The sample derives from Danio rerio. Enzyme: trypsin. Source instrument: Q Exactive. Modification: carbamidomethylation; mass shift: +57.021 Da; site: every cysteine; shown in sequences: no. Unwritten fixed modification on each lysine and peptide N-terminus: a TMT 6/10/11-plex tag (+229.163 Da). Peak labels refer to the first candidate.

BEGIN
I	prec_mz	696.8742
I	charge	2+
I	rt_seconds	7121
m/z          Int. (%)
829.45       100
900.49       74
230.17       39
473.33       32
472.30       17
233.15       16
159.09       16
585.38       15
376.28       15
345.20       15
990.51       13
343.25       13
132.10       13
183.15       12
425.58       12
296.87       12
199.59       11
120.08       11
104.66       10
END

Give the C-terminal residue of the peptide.
L/I = leucine or isoleucine.

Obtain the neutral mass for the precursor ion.
Taking the proton mass 1.00728 off the m/z and then multiplying by 2 gives 1391.734 Da.

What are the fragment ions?
132.10 → y1 +L
233.15 → y2 +T
343.25 → b1 +I
472.30 → b2 +E
585.38 → b3 +I
829.45 → b5 +ED
900.49 → b6 +A
230.17 → tag ion

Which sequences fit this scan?
IEIEDAM(+15.99)LTL - 0.99

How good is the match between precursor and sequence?
The theoretical m/z is 696.8783, which gives an error of -5.9 ppm.

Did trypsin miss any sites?
It has none.

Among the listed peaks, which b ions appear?
b1, b2, b3, b5 and b6.